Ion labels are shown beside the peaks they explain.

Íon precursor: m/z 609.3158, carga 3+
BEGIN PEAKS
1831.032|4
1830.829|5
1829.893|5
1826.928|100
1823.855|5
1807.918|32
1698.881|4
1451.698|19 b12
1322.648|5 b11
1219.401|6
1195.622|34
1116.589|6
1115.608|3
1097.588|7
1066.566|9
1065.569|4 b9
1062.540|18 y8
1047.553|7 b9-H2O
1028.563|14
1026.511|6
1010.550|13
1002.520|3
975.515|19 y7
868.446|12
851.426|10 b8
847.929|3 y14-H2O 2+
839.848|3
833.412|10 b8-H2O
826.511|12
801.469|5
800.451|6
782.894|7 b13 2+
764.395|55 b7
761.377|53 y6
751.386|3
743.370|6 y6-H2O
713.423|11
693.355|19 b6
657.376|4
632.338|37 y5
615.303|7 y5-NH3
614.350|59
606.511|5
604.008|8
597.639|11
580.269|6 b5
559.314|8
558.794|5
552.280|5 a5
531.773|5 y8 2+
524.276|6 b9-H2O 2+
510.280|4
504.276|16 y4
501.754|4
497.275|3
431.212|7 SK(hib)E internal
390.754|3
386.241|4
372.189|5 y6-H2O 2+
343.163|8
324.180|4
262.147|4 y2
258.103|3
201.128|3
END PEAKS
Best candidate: LHAEELASK(hib)EQELSR (90%)
Mass error: +2.1 ppm
Source protein: Golgin subfamily A member 4 (Golga4, Q91VW5)
Protein positions: 504-518
Observed mass: 1824.926 Da
Order not shown by the fragments: L1-E5, S14-R15

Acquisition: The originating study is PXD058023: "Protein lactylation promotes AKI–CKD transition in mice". The sample derives from Mus musculus. Sample details: material: kidney. Proteolysis: trypsin. The instrument used was timsTOF Pro. Fragment peaks have been charge-reduced to 1+ wherever their charge could be determined.